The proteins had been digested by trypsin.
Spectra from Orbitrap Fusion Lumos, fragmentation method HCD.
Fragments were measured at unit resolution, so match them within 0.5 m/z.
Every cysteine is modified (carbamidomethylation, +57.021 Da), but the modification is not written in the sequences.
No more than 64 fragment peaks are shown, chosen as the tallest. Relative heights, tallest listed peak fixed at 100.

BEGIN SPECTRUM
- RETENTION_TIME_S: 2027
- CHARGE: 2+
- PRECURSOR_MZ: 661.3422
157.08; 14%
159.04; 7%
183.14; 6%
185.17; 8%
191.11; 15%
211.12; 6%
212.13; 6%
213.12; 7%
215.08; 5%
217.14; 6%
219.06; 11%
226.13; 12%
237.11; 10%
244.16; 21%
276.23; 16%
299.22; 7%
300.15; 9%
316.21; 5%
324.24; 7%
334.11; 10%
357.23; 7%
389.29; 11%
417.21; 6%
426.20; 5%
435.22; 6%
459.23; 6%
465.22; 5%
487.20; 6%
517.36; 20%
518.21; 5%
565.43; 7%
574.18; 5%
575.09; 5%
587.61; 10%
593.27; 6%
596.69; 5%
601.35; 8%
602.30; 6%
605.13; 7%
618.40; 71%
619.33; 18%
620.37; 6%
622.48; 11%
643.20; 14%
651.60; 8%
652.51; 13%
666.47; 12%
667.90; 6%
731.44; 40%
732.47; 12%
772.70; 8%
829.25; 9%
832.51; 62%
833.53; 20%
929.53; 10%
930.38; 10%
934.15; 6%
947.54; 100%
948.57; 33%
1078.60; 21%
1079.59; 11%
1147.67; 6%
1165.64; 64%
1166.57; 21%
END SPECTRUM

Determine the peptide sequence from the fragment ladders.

For the precursor at m/z 661.3422 in charge state 2+, the neutral mass is 1320.670 Da.

The y ions, taken from the C-terminus, build up from water plus a proton (19.018):
y2 276.23: +257.21 = a gap that fits A + W, or C(+57.02) + P, or E + K/Q, or R + T (order open)
y3 389.29: +113.06 = L/I
y4 517.36: +128.07 = K/Q
y5 618.40: +101.04 = T
y6 731.44: +113.04 = L/I
y7 832.51: +101.07 = T
y8 947.54: +115.03 = D
y9 1078.60: +131.06 = M
y10 1165.64: +87.04 = S
What is left from the last y ion to MH+: 156.04 = a gap that fits R, or G + V (order open)

From a start of one proton (1.007), the b ions read from the N-terminal end:
b ion 157.08: +156.07 = a gap that fits R, or G + V (order open)
b ion 244.16: +87.08 = S

Sequence with mass gaps: [156.07 Da]SMDTLT(K/Q)L[257.21 Da]. Mass does not tell L from I, so L stands for either.

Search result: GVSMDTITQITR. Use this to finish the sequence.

156.07: GV, 156.090 by calculation
257.21: TR, 257.149 by calculation
The whole peptide comes to 1320.671 Da, against 1320.670 measured.

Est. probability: 0.99
Fragment matches: b2 at 157.08, b3-18 at 226.13, b3 at 244.16, y2 at 276.23, b4-18 at 357.23, y3 at 389.29, y4 at 517.36, y4 M+1 at 518.21, y5-17 at 601.35, y5 at 618.40, y5 M+1 at 619.33, prec-18^2+ at 652.51, y6 at 731.44, y6 M+1 at 732.47, y7 at 832.51, y7 M+1 at 833.53, y8-18 at 929.53, y8 at 947.54, y8 M+1 at 948.57, y9 at 1078.60, y9 M+1 at 1079.59, y10 at 1165.64, y10 M+1 at 1166.57